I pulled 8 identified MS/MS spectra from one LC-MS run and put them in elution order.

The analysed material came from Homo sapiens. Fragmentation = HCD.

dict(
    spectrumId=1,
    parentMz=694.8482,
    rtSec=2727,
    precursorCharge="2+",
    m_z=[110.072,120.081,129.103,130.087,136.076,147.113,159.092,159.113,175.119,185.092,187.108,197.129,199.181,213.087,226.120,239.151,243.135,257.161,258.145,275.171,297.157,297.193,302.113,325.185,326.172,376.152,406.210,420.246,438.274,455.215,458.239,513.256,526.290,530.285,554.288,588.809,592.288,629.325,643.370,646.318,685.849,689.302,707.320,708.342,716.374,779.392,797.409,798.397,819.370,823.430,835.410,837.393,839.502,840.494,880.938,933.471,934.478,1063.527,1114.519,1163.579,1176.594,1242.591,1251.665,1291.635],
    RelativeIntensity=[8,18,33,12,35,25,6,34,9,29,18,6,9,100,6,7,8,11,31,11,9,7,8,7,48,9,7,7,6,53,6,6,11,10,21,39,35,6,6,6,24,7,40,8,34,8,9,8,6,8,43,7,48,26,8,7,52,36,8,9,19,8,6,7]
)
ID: PDLEVKDWMQK
Chance of being right: 0.99
Observed mass: 1387.682 Da; Order not shown by the fragments: none
Assignments: 147.11 y1, 275.17 y2, 406.21 y3, 592.29 y4, 707.32 y5, 835.41 y6, 934.48 y7, 1063.53 y8, 1176.59 y9, 588.81 y9 2+, 1291.64 y10, 646.32 y10 2+, 213.09 b2, 326.17 b3, 455.22 b4, 554.29 b5, 797.41 b7, 1114.52 b9, 1242.59 b10, 129.10 y1-H2O, 130.09 y1-NH3, 257.16 y2-H2O, 258.15 y2-NH3, 689.30 y5-H2O, 779.39 b7-H2O, 185.09 a2, 526.29 a5, 685.85 precursor-H2O 2+, 243.14 int LE, 302.11 int DW, 159.09 W immonium

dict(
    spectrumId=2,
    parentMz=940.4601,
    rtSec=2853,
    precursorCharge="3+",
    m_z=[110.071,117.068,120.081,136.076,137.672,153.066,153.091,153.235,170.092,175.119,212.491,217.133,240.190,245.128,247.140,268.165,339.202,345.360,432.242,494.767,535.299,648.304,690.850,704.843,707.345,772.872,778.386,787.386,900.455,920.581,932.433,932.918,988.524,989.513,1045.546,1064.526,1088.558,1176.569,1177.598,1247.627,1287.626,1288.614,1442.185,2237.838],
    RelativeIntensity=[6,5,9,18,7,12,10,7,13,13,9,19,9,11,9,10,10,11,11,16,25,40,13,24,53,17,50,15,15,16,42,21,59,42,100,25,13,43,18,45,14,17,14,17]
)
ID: PFTYQSTRQEGLYAMGPLAGDNFVR as its M+1 isotope
Chance of being right: 0.90
Observed mass: 2818.358 Da (M+1 peak); Order not shown by the fragments: P1-F2, T3-G11, P17-L18, G20-D21, N22-V24
Assignments: 175.12 y1, 535.30 y4, 707.35 y6, 778.39 y7, 988.52 y9, 494.77 y9 2+, 1045.55 y10, 1176.57 y11, 1247.63 y12, 1287.63 y23 2+, 245.13 b2, 648.30 b11 2+, 704.84 b12 2+, 217.13 a2, 268.17 int GPL, 339.20 int GPLA, 120.08 F immonium, 136.08 Y immonium

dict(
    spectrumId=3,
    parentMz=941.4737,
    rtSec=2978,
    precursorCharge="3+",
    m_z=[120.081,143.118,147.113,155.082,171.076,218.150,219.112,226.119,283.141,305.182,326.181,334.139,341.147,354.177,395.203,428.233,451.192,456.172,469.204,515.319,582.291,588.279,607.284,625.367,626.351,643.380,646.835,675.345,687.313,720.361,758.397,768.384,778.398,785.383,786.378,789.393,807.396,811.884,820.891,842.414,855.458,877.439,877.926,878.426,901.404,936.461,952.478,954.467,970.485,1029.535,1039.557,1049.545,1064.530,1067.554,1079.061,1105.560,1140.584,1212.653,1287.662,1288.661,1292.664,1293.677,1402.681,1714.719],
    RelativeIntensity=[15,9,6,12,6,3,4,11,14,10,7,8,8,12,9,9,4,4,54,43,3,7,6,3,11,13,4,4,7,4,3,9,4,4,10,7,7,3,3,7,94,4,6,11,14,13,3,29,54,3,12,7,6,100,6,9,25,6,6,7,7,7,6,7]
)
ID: IGSHPDLSFLPGAGADFAVDPDQPLSAK
Chance of being right: 0.99
Observed mass: 2821.399 Da; Order not shown by the fragments: I1-H4, P5-D6, P11-A13, P24-L25
Assignments: 147.11 y1, 218.15 y2, 305.18 y3, 515.32 y5, 643.38 y6, 758.40 y7, 855.46 y8, 428.23 y8 2+, 970.49 y9, 1140.58 y11, 1287.66 y12, 1402.68 y13, 878.43 y18 2+, 395.20 b4, 607.28 b6, 720.36 b7, 807.40 b8, 954.47 b9, 1067.55 b10, 1292.66 b13, 646.84 b13 2+, 675.35 b14 2+, 768.38 b16 2+, 877.44 b18 2+, 625.37 y6-H2O, 626.35 y6-NH3, 952.48 y9-H2O, 820.89 y17-H2O 2+, 789.39 b8-H2O, 936.46 b9-H2O, 1049.55 b10-H2O, 143.12 a2, 1039.56 a10, 155.08 int PG, 219.11 int FA, 226.12 int QP, 283.14 int PGAG, 334.14 int ADF, 341.15 int PDQ, 354.18 int PGAGA, 456.17 int DPDQ, 469.20 int PGAGAD, 120.08 F immonium, 1288.66 y12 13C, 1293.68 b13 13C

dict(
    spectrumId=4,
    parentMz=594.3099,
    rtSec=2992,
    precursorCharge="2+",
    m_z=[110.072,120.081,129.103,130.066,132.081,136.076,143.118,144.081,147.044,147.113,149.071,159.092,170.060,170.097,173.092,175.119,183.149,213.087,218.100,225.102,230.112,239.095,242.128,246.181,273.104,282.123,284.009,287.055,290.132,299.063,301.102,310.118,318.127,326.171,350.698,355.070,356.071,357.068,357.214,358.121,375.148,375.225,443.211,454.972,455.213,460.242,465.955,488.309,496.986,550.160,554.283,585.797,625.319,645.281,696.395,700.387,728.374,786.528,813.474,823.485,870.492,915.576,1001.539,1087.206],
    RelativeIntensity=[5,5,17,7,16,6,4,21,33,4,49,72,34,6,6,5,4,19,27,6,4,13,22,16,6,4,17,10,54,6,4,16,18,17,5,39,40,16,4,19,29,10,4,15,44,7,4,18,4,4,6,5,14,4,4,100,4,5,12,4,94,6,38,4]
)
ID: WMGLPDLEVK
Chance of being right: 0.99
Observed mass: 1186.605 Da; Order not shown by the fragments: P5-D6
Assignments: 147.11 y1, 246.18 y2, 375.23 y3, 488.31 y4, 700.39 y6, 350.70 y6 2+, 813.47 y7, 870.49 y8, 1001.54 y9, 318.13 b2, 375.15 b3, 129.10 y1-H2O, 357.21 y3-H2O, 290.13 a2, 585.80 precursor-NH3 2+, 213.09 int PD, 326.17 int LPD, 455.21 int PDLE, 554.28 int PDLEV, 159.09 W immonium

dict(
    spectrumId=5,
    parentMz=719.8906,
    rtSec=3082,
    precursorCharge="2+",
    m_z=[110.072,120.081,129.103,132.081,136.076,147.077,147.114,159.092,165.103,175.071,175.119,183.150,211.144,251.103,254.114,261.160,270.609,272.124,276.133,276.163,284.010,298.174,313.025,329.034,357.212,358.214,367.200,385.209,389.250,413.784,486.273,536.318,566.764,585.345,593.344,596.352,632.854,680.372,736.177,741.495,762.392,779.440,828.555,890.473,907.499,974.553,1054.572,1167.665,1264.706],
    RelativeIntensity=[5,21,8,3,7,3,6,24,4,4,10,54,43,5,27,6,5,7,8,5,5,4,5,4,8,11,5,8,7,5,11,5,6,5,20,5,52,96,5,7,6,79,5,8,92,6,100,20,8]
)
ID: SSPLFQVSGFLTR
Chance of being right: 0.99
Observed mass: 1437.767 Da; Order not shown by the fragments: none
Assignments: 175.12 y1, 276.16 y2, 389.25 y3, 536.32 y4, 593.34 y5, 680.37 y6, 779.44 y7, 907.50 y8, 1054.57 y9, 1264.71 y11, 632.85 y11 2+, 175.07 b2, 272.12 b3, 385.21 b4, 890.47 y8-NH3, 254.11 b3-H2O, 367.20 b4-H2O, 147.08 a2, 357.21 a4, 183.15 int PL-CO, 211.14 int PL, 261.16 int LF, 276.13 int FQ, 298.17 int SPL, 358.21 int PLF, 486.27 int PLFQ, 120.08 F immonium

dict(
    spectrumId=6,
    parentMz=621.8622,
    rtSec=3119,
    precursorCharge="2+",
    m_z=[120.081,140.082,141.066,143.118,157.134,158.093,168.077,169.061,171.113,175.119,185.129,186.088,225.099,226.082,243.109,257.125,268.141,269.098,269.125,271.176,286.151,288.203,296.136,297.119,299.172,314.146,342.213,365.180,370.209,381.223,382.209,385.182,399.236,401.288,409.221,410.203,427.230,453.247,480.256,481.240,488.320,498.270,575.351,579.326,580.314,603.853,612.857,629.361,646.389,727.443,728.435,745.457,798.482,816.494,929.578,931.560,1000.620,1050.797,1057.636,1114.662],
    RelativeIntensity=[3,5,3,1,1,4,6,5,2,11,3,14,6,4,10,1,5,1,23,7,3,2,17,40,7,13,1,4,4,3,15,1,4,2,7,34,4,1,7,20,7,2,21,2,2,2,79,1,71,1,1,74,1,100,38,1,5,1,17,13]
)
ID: QGGALAVASSLLR
Chance of being right: 0.99
Observed mass: 1241.710 Da; Order not shown by the fragments: none
Assignments: 175.12 y1, 288.20 y2, 401.29 y3, 488.32 y4, 575.35 y5, 646.39 y6, 745.46 y7, 816.49 y8, 929.58 y9, 1000.62 y10, 1057.64 y11, 1114.66 y12, 186.09 b2, 243.11 b3, 314.15 b4, 427.23 b5, 498.27 b6, 271.18 y2-NH3, 629.36 y6-NH3, 727.44 y7-H2O, 728.44 y7-NH3, 798.48 y8-H2O, 168.08 b2-H2O, 169.06 b2-NH3, 225.10 b3-H2O, 226.08 b3-NH3, 296.14 b4-H2O, 297.12 b4-NH3, 409.22 b5-H2O, 410.20 b5-NH3, 480.26 b6-H2O, 481.24 b6-NH3, 579.33 b7-H2O, 580.31 b7-NH3, 158.09 a2, 286.15 a4, 399.24 a5, 612.86 precursor-H2O 2+, 143.12 int AV-CO, 157.13 int AL-CO, 171.11 int AV, 185.13 int AL, 299.17 int GGAL

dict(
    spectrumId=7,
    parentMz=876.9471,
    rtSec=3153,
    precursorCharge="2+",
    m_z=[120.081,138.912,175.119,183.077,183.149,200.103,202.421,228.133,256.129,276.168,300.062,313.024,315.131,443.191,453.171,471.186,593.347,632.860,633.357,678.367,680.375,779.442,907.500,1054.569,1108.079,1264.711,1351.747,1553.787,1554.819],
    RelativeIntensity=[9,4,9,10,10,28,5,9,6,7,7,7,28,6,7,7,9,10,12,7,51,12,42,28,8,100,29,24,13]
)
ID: AQDSSPLFQVSGFLTR
Chance of being right: 0.99
Observed mass: 1751.880 Da; Order not shown by the fragments: A1-Q2, P6-L7, G12-L14
Assignments: 175.12 y1, 276.17 y2, 593.35 y5, 680.38 y6, 779.44 y7, 907.50 y8, 1054.57 y9, 1264.71 y11, 632.86 y11 2+, 1351.75 y12, 1553.79 y14, 200.10 b2, 315.13 b3, 183.08 b2-NH3, 471.19 b5-H2O, 228.13 int QV, 120.08 F immonium, 633.36 y11 2+ 13C

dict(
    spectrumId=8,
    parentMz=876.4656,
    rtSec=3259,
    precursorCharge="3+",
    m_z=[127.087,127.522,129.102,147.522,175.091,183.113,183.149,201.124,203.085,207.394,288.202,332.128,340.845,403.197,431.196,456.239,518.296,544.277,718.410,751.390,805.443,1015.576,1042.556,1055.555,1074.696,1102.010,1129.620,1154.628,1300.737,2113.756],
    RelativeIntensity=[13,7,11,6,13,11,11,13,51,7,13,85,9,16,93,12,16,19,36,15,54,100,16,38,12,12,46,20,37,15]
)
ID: AMEVIPSTLAENAGLNPISTVTELR as its M+1 isotope
Chance of being right: 0.85
Other possibilities: other [0.15]
Observed mass: 2626.375 Da (M+1 peak); Order not shown by the fragments: A1-M2, P6-L15, P17-I18, T20-V21, T22-E23, L24-R25
Assignments: 288.20 y2, 518.30 y4, 718.41 y6, 805.44 y7, 1015.58 y9, 1129.62 y10, 203.09 b2, 332.13 b3, 431.20 b4, 544.28 b5, 175.09 a2, 183.11 int IS-H2O, 201.12 int IS